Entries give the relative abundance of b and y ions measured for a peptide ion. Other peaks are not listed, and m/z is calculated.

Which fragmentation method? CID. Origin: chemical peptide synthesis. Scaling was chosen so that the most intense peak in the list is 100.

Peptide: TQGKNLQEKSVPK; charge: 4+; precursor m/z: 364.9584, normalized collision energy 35
122.586 1 y2^2
147.113 1 y1
186.792 1 y5^3
208.119 1 b4^2
215.637 1 y4^2
229.806 9 y6^3
230.114 9 b2
244.166 5 y2
265.140 1 b5^2
272.492 1 y7^3
279.684 1 y5^2
287.135 1 b3
310.187 1 y8^3
321.682 1 b6^2
343.189 1 b9^3
343.234 1 y3
344.205 1 y6^2
348.201 1 y9^3
372.200 1 b10^3
390.900 1 y10^3
405.223 2 b11^3
408.235 2 y7^2
409.907 100 y11^3
415.230 1 b4
430.266 2 y4
437.574 1 b12^3
450.233 1 b8^2
452.593 14 y12^3
464.777 3 y8^2
514.280 2 b9^2
521.798 5 y9^2
529.273 1 b5
557.796 1 b10^2
558.361 1 y5
585.846 1 y10^2
607.330 1 b11^2
614.356 1 y11^2
642.357 1 b6
687.404 1 y6
770.416 1 b7
815.462 1 y7
899.458 1 b8

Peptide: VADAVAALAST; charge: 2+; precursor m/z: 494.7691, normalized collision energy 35
171.113 7 b2
207.098 19 y2
278.135 10 y3
286.140 3 b3
357.177 7 b4
391.219 60 y4
456.245 44 b5
462.256 25 y5
527.282 36 b6
533.293 54 y6
598.320 100 b7
632.361 6 y7
703.398 4 y8
711.404 54 b8
782.441 97 b9
818.425 4 y9
869.473 11 b10
889.463 1 y10

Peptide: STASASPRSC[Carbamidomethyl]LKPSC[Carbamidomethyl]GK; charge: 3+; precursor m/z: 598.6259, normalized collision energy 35
182.586 1 y3^2
189.087 3 b2
204.134 1 y2
226.102 1 y4^2
260.124 1 b3
274.628 1 y5^2
347.156 1 b4
364.165 1 y3
395.218 1 y7^2
418.193 1 b5
423.209 1 b9^2
451.197 1 y4
475.233 1 y8^2
503.225 1 b10^2
505.225 2 b6
518.749 1 y9^2
548.250 10 y5
559.767 3 b11^2
645.326 11 y11^2
672.340 1 b13^2
676.345 2 y6
688.842 27 y12^2
715.856 3 b14^2
724.361 27 y13^2
758.379 3 b8
767.877 57 y14^2
789.429 1 y7
803.395 100 y15^2
824.383 2 b16^2
845.411 1 b9
853.919 1 y16^2
949.459 1 y8
1005.442 1 b10
1036.491 1 y9
1118.526 1 b11

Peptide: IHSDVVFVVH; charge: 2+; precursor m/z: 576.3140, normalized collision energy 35
251.150 51 b2
255.145 7 y2
338.182 7 b3
350.213 1 y6^2
354.214 3 y3
449.245 1 b8^2
453.209 4 b4
501.282 11 y4
519.772 50 y9^2
552.278 9 b5
600.350 8 y5
651.346 9 b6
699.419 7 y6
798.414 6 b7
814.446 11 y7
897.483 11 b8
901.478 100 y8
996.551 25 b9
1038.537 1 y9

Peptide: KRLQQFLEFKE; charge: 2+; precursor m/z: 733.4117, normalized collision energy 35
276.155 17 y2
285.203 1 b2
327.706 1 b5^2
333.179 1 y5^2
398.287 1 b3
401.240 1 b6^2
423.224 14 y3
457.782 2 b7^2
522.303 8 b8^2
526.346 5 b4
552.266 4 y4
591.314 1 y9^2
595.838 24 b9^2
654.405 8 b5
659.885 100 b10^2
665.350 4 y5
669.364 16 y10^2
801.473 11 b6
812.419 3 y6
914.557 25 b7
940.477 1 y7
1043.600 64 b8
1068.536 1 y8
1181.620 2 y9
1190.668 35 b9
1318.763 1 b10
1337.721 1 y10

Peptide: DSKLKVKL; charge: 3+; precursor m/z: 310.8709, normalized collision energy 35
132.102 6 y1
166.084 1 b3^2
180.136 7 y3^2
203.066 8 b2
244.184 5 y4^2
260.197 8 y2
286.674 3 b5^2
300.726 21 y5^2
331.161 2 b3
336.208 1 b6^2
359.265 26 y3
364.773 56 y6^2
400.255 61 b7^2
408.289 100 y7^2
444.245 5 b4
487.360 6 y4
572.340 2 b5
600.444 3 y5
671.409 1 b6
728.539 1 y6

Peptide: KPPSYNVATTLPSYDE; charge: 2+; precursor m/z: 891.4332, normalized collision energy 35
263.087 1 y2
323.208 1 b3
410.240 1 b4
426.151 3 y3
429.229 1 b8^2
513.183 1 y4
530.277 1 b10^2
573.303 1 b5
586.819 1 b11^2
610.235 76 y5
635.346 1 b12^2
678.862 1 b13^2
687.346 1 b6
723.320 12 y6
760.393 3 b14^2
786.414 6 b7
817.907 9 b15^2
824.367 3 y7
857.452 8 b8
925.415 3 y8
958.499 7 b9
996.452 3 y9
1059.547 11 b10
1095.520 1 y10
1172.631 100 b11
1209.563 1 y11
1269.684 1 b12
1356.716 2 b13
1372.627 1 y12
1459.659 1 y13
1519.779 1 b14
1556.712 1 y14
1634.806 1 b15
1653.764 1 y15

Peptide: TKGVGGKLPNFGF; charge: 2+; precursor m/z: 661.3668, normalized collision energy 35
223.108 1 y2
230.150 15 b2
287.171 3 b3
370.176 5 y3
371.235 1 b8^2
386.240 17 b4
440.240 1 y8^2
443.261 5 b5
476.782 3 b10^2
484.219 1 y4
500.283 5 b6
518.285 1 y10^2
550.317 40 b11^2
578.827 21 b12^2
581.272 47 y5
610.843 15 y12^2
628.378 16 b7
694.356 16 y6
741.462 31 b8
822.451 5 y7
838.515 2 b9
879.472 17 y8
936.494 100 y9
952.557 12 b10
1035.562 12 y10
1092.584 99 y11
1099.626 1 b11
1156.647 1 b12
1220.679 1 y12

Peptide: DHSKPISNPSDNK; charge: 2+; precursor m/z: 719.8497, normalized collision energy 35
253.093 22 b2
261.156 14 y2
340.125 11 b3
463.215 1 y4
468.220 14 b4
486.243 1 y9^2
550.291 1 y10^2
560.267 30 y5
589.775 1 b11^2
593.807 10 y11^2
646.797 7 b12^2
662.336 61 y12^2
674.310 5 y6
678.357 13 b6
761.342 9 y7
765.389 6 b7
874.427 2 y8
879.432 15 b8
971.479 100 y9
1063.517 6 b10
1099.574 17 y10
1178.544 25 b11
1186.606 20 y11
1292.587 3 b12